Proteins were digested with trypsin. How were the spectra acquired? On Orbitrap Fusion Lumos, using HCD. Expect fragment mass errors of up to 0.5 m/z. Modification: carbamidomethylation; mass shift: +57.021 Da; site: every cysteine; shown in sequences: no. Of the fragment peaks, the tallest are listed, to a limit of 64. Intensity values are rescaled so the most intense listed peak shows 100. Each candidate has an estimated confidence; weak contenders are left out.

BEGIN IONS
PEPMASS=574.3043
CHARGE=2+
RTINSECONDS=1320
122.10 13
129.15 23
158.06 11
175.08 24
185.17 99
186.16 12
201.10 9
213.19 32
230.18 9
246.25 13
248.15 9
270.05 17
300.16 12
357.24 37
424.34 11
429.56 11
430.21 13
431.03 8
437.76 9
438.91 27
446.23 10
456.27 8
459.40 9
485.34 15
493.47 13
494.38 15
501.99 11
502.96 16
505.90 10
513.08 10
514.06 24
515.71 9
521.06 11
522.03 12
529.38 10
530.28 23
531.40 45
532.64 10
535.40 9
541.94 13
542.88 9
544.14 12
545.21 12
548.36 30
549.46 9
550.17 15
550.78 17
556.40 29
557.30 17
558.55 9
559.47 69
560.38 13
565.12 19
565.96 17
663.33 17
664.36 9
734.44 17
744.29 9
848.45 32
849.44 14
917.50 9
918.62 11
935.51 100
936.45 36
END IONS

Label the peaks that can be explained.
248.15 -> y2, 548.36 -> y6, 663.33 -> y7, 734.44 -> y8, 848.45 -> y9, 935.51 -> y10, 213.19 -> b2, 300.16 -> b3, 485.34 -> b5, 129.15 -> y1-H2O, 230.18 -> y2-H2O, 917.50 -> y10-H2O, 185.17 -> a2, 549.46 -> y6 iso1, 664.36 -> y7 iso1, 849.44 -> y9 iso1, 936.45 -> y10 iso1

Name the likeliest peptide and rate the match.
{"VISNADGGSVTK": 0.99}

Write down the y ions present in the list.
y2, y6, y7, y8, y9 and y10.